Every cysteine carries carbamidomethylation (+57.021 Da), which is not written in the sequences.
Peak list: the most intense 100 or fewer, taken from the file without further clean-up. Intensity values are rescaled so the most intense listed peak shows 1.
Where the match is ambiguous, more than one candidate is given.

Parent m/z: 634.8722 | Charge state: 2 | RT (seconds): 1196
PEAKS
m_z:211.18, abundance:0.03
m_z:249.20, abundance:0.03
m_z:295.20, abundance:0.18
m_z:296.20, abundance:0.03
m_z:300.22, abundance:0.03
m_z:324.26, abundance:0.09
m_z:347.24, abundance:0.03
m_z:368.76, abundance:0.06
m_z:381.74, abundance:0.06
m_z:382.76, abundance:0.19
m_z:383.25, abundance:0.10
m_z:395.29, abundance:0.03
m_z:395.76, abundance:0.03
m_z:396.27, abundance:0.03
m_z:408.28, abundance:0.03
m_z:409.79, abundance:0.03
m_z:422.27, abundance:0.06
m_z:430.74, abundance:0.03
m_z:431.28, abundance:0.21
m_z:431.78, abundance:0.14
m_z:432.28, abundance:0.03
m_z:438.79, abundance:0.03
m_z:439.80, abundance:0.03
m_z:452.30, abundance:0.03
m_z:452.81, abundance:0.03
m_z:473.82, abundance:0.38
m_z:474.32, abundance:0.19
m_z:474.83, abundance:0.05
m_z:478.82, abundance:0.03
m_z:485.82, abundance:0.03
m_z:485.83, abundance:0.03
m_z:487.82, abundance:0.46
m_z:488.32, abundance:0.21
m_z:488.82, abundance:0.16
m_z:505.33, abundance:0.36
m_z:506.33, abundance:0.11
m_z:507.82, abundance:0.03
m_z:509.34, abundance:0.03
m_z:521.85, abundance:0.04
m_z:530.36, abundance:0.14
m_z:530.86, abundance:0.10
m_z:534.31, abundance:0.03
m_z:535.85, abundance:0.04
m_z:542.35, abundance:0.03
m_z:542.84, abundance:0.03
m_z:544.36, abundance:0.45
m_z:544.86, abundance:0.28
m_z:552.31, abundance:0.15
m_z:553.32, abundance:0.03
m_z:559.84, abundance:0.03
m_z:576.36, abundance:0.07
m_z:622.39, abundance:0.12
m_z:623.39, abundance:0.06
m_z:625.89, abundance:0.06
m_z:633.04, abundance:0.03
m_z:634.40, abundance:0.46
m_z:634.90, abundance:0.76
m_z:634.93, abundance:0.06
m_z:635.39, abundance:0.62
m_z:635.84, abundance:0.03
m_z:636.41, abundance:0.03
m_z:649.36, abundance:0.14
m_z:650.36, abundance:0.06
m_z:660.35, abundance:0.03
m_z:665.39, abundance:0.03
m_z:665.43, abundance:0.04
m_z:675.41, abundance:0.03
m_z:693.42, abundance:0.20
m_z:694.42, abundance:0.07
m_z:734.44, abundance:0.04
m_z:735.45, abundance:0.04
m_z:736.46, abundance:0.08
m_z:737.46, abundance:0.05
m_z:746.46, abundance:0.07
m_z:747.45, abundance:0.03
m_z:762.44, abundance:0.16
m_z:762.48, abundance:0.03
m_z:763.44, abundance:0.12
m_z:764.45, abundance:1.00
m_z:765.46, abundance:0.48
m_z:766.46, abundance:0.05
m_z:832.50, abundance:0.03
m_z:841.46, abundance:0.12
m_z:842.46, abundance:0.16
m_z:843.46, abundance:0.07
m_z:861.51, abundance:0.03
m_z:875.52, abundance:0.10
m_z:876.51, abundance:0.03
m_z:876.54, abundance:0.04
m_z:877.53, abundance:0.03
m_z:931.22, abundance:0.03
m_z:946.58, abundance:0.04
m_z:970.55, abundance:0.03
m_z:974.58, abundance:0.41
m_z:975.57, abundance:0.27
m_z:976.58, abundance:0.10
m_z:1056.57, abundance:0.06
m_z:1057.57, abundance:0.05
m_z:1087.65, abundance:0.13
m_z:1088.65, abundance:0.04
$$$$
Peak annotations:
295.20,y2 +LY
408.28,y3 +I
505.33,y4 +P
576.36,y5 +A
841.46,y8 +GHA
1056.57,y10 +SK
300.22,b3 +VLS
622.39,b6 +KGH
693.42,b7 +A
764.45,b8 +A
382.76,b8^2
861.51,b9 +P
431.28,b9^2
974.58,b10 +I
487.82,b10^2
1087.65,b11 +L
544.36,b11^2
675.41,b7-18
746.46,b8-18
665.43,a7
736.46,a8
946.58,a10
506.33,y4 isotope
623.39,b6 isotope
694.42,b7 isotope
765.46,b8 isotope
975.57,b10 isotope
1088.65,b11 isotope
Sequence: VLSKGHAAPILY
ID confidence: 99%
Other possibilities: nothing close
PTMs: none
Formula: C60H97N15O15
Mass error: +0.8 ppm
Share of listed intensity explained: 45%
Bond coverage: 9 of 11
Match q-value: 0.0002
Observed mass: 1267.730 Da
Order taken from the database: V1-L2, G5-H6

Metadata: Organism: Homo sapiens. Experimental condition: material: neural retina; clinical group: healthy (no visual impairment). Protease for the digest: chymotrypsin. Mass spectrometer used: timsTOF Pro 2. Fragment m/z values are accurate only to about 0.5.